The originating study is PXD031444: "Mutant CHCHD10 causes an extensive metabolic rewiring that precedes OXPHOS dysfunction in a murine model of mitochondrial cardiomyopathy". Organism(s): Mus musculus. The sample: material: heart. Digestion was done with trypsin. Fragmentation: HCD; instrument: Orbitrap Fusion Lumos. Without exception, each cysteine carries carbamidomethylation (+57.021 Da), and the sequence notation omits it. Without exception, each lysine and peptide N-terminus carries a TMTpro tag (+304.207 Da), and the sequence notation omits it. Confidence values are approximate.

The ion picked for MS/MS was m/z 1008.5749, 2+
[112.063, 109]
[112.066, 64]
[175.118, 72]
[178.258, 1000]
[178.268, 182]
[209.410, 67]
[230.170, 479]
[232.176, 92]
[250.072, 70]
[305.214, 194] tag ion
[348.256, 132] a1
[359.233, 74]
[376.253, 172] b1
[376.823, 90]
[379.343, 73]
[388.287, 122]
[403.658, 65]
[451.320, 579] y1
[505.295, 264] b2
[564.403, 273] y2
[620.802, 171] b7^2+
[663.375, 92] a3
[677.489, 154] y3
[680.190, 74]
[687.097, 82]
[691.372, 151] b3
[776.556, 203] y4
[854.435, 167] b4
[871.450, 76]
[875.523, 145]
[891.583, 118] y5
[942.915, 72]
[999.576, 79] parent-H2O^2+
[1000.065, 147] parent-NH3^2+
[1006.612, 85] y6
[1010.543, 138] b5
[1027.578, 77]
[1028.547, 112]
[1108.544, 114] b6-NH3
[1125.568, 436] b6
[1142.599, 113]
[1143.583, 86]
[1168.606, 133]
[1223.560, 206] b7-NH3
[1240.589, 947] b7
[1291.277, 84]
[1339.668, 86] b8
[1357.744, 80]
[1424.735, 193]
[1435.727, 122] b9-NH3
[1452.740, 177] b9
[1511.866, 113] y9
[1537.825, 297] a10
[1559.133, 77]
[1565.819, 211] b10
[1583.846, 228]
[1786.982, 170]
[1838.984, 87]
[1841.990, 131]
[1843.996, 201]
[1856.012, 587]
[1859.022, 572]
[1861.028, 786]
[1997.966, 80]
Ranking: {"AEWYRDDVLLK": "near certain"}
Formula: C81[13C]14H148N18[15N]4O25
Calculated monoisotopic mass: 2015.1337 Da
Neutral mass: 2015.135 Da
Order not fixed by the main ion series: none